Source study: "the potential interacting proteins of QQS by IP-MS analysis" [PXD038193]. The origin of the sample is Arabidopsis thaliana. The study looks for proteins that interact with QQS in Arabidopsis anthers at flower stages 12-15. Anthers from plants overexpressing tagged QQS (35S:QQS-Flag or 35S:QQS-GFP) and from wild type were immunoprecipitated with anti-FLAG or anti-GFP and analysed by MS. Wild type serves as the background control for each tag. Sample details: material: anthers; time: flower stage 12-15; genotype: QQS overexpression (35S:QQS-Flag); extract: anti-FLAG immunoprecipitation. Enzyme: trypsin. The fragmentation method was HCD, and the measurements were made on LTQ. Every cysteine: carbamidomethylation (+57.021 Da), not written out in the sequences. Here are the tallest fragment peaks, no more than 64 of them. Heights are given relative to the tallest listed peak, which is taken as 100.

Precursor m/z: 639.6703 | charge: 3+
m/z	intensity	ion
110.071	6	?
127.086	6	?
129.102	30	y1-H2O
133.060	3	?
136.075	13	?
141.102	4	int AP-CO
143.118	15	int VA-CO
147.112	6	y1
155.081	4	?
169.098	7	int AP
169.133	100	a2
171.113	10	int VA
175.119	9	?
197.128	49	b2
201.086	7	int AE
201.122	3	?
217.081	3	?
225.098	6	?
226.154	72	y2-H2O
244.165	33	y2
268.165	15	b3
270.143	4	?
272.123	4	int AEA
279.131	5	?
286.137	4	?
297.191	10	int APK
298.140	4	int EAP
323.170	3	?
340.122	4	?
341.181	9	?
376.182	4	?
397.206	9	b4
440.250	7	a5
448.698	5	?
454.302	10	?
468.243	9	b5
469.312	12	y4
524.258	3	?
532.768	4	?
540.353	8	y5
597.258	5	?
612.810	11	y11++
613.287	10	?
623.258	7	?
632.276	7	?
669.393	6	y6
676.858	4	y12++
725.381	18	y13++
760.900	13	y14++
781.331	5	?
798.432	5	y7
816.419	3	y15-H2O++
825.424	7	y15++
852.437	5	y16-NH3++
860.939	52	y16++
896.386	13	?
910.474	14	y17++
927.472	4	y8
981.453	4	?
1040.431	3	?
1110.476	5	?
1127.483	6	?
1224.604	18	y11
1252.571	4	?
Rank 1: PVAEAPKPAEEEEAPKPK
Match confidence: 0.99
Other candidates: none
Mods: none | Chemical formula: C85H137N21O29 | Bond coverage: 14 of 17 | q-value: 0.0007 | Observed mass: 1915.989 Da | Specificity: one end was not made by the enzyme | Order not fixed by the main ion series: P8-E10, P15-K16